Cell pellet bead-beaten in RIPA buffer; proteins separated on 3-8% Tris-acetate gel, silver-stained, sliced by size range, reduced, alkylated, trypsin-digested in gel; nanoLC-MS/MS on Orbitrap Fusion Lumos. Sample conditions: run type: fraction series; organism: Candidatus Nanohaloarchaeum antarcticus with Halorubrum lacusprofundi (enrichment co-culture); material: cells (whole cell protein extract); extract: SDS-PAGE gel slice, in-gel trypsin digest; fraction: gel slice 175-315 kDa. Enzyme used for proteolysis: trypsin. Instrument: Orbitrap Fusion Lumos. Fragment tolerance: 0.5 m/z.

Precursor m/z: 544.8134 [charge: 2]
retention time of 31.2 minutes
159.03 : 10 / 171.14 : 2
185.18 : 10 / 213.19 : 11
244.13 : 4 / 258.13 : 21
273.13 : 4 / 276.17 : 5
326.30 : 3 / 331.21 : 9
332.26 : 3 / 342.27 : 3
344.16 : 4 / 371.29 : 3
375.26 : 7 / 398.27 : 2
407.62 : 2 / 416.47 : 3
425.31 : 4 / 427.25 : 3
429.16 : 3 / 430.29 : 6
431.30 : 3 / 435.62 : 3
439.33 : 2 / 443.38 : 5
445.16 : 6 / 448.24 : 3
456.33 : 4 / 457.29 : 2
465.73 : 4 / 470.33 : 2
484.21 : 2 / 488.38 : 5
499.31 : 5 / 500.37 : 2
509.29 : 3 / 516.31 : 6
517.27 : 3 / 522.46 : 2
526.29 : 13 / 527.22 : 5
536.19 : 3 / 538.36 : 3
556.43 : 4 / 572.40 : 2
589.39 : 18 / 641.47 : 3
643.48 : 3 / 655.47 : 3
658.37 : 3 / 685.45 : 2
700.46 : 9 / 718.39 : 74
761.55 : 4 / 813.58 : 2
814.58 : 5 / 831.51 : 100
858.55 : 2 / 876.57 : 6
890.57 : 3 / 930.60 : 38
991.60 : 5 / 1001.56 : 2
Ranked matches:
  SAVIETLVEK [0.99]
Calculated monoisotopic mass: 1087.6125 Da
Intensity explained: 61%
Bond coverage: 8 of 9
Residues the ladder does not order: E9-K10
Interpreted peaks: 831.51 (y7) | 718.39 (y6) | 930.60 (y8) | 258.13 (b3) | 589.39 (y5) | 159.03 (b2) | 700.46 (y6-H2O) | 375.26 (y3) | 488.38 (y4) | 814.58 (y7-NH3) | 276.17 (y2) | 371.29 (b4) | 1001.56 (y9) | 470.33 (y4-H2O) | 572.40 (y5-NH3)